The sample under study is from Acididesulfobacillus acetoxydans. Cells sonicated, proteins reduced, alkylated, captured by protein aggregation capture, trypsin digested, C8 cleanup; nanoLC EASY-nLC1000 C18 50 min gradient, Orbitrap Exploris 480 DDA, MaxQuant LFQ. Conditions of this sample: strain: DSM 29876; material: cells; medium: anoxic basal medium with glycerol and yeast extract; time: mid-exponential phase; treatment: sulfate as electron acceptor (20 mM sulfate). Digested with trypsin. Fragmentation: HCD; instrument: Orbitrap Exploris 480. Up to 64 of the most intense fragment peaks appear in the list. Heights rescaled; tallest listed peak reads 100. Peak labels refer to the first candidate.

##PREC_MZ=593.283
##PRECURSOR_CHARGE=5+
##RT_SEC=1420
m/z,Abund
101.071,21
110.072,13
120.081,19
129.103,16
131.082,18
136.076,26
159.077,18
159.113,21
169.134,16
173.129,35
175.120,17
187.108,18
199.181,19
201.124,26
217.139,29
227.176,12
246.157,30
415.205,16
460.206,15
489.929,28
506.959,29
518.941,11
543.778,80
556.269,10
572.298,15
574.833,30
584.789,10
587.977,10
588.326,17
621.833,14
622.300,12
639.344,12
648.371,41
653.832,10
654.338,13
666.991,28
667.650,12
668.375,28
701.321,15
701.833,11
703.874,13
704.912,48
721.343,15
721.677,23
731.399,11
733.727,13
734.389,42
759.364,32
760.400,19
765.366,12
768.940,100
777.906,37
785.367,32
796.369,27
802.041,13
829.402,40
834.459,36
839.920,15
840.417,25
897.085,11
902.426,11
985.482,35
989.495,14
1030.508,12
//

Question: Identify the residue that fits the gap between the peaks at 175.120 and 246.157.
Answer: Peak-to-peak difference 71.037; matches alanine (A), residue mass 71.037.

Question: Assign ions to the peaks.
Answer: 101.071 is Imm-Q; 110.072 is Imm-H; 120.081 is Imm-F; 136.076 is Imm-Y; 159.113 is a2; 175.120 is y1; 187.108 is b2; 246.157 is y2; 415.205 is y7++; 460.206 is b5; 556.269 is y14+++; 666.991 is y17+++; 701.321 is y12++; 721.343 is y18+++; 721.677 is y18+++ isotope; 759.364 is y19+++; 765.366 is y13++; 802.041 is y20+++; 829.402 is y7; 902.426 is y23+++

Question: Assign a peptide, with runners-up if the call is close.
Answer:
1. VSASDVQNYFNAHKSQYGHPEEVEAR (0.99)